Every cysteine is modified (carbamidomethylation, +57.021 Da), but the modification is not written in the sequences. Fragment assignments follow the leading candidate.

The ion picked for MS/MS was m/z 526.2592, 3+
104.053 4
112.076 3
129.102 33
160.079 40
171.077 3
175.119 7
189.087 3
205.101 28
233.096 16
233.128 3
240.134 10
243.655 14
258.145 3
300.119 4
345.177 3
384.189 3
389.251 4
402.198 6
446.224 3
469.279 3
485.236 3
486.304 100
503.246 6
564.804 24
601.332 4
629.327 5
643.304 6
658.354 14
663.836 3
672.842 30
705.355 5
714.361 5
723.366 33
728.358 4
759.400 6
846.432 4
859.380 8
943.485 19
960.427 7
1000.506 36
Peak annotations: 175.12 y1 +R, 389.25 y3 +TL, 486.30 y4 +P, 243.66 y4^2, 601.33 y5 +D, 658.35 y6 +G, 759.40 y7 +T, 846.43 y8 +S, 943.49 y9 +P, 1000.51 y10 +G, 564.80 y11^2 +K, 629.33 y12^2 +E, 672.84 y13^2 +S, 723.37 y14^2 +T, 233.10 b2 +MT, 469.28 y4-NH3, 663.84 y13-H2O^2, 714.36 y14-H2O^2, 205.10 a2, 171.08 int TS-H2O, 189.09 int TS, 240.13 int EK-H2O, 258.15 int EK, 345.18 int SEK, 402.20 int SEKG, 446.22 int TSEK, 104.05 immonium M
Top candidate: MTSEKGPSTGDPTLR
Match confidence: high, 99%
Modifications: none
Formula: C64H109N19O25S
Neutral mass: 1575.756 Da

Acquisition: Sample details: run type: standard. Fragmentation type: HCD. The sample consists of synthetic peptides.